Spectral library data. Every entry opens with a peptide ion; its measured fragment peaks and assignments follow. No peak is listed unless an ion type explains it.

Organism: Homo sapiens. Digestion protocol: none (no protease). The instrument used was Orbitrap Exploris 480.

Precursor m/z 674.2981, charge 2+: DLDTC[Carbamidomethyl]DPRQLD
101.071 (5) imm(Q)
133.043 (5) imm(C(cam))
189.088 (5) internal DT-CO
201.124 (83) a2
217.082 (10) internal DT
229.119 (29) b2
344.146 (18) b3
359.102 (5) internal DTC[Carbamidomethyl]-H2O
377.112 (4) internal DTC[Carbamidomethyl]
445.194 (12) b4
502.725 (4) y8++
551.235 (11) b9++
607.780 (4) b10++
611.321 (4) y5-NH3
628.343 (100) y5
665.291 (8) precursor-H2O++
743.370 (14) y6
903.400 (27) y7
986.433 (4) y8-H2O
1004.449 (29) y8
1101.465 (12) b9
1119.476 (42) y9
Reliability: firm, 99%

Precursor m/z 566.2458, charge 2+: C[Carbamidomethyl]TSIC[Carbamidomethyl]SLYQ
101.071 (6) imm(Q)
130.050 (48) y1-NH3
133.043 (4) a1
136.076 (56) imm(Y)
147.077 (100) y1
201.124 (4) internal SI
262.087 (6) b2
293.114 (8) y2-NH3
310.140 (40) y2
331.105 (7) b3-H2O
343.144 (6) internal SIC[Carbamidomethyl]-H2O
349.116 (4) b3
361.155 (7) internal SIC[Carbamidomethyl]
444.191 (8) b4-H2O
462.204 (5) b4
691.255 (10) b6-H2O
709.263 (6) b6
794.351 (3) a7
804.339 (7) b7-H2O
822.350 (4) b7
Reliability: firm, 99%

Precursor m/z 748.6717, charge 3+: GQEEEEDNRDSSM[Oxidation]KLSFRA
102.055 (5) imm(E)
158.093 (4) a2
169.061 (43) b2-NH3
186.088 (78) b2
241.083 (7) internal EE-H2O
259.092 (7) internal EE
298.104 (11) b3-NH3
315.130 (19) b3
427.148 (5) b4-NH3
444.172 (6) b4
480.257 (15) y4
489.772 (8) y9-CH4SO++
521.773 (21) y9++
593.342 (19) y5
682.358 (10) y12-CH4SO++
686.977 (17) y17+++
714.358 (24) y12++
721.438 (7) y6
727.335 (80) precursor-CH4SO+++
729.659 (4) y18+++
739.873 (9) y13-CH4SO++
742.665 (19) precursor-H2O+++
742.996 (46) precursor-NH3+++
771.873 (17) y13++
804.390 (10) y14-CH4SO++
827.888 (4) y14-NH3++
836.393 (30) y14++
868.914 (18) y15-CH4SO++
891.910 (6) y15-H2O++
900.916 (47) y15++
933.437 (22) y16-CH4SO++
956.434 (8) y16-H2O++
965.437 (53) y16++
997.959 (43) y17-CH4SO++
1020.956 (17) y17-H2O++
1029.960 (100) y17++
1202.455 (14) b10
Reliability: firm, 99%

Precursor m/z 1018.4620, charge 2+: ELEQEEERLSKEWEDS
102.055 (11) a1
159.092 (8) imm(W)
215.140 (13) a2
225.126 (4) b2-H2O
241.082 (7) internal EE-H2O
243.135 (7) b2
258.109 (5) internal EQ
259.093 (7) internal EE
316.130 (10) internal EW
372.177 (4) b3
536.198 (12) y4
665.244 (7) y5
741.860 (8) b12-H2O++
750.865 (20) b12++
793.341 (10) y6
832.874 (12) y13++
834.897 (5) b13-H2O++
843.902 (20) b13++
880.371 (10) y7
888.395 (5) y14-H2O++
897.390 (12) y14++
899.423 (7) b14-H2O++
908.426 (29) b14++
953.947 (6) y15++
956.935 (11) b15-H2O++
965.940 (64) b15++
993.457 (4) y8
1009.457 (100) precursor-H2O++
1043.471 (8) b8
1149.563 (9) y9
1156.554 (14) b9
1225.575 (5) b10-H2O
1243.584 (15) b10
1278.591 (6) y10
1353.674 (4) b11-H2O
1371.673 (24) b11
1407.652 (7) y11
1482.711 (5) b12-H2O
1500.721 (20) b12
1536.691 (5) y12
Reliability: firm, 99%

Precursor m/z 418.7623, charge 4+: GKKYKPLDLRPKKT
102.055 (13) y1-H2O
120.066 (25) y1
169.097 (7) b2-NH3
186.124 (21) b2
248.162 (6) y2
292.164 (10) internal KY
303.191 (24) b5++
326.172 (11) internal PLD
356.557 (28) y9+++
362.745 (12) y6-H2O++
371.750 (100) y6++
408.257 (6) b7++
414.266 (17) precursor-H2O++++
414.510 (24) precursor-NH3++++
414.761 (19) precursor-NH3++++ isotope
429.268 (11) y7++
454.269 (6) internal KPLD
465.775 (69) b8++
477.283 (13) b4
485.809 (12) y8++
496.309 (25) y12+++
518.327 (14) b13+++
518.662 (26) b13+++ isotope
525.327 (6) y9-H2O++
534.333 (45) y9++
598.378 (7) y10++
605.384 (9) b5
857.524 (6) y7
Reliability: firm, 99%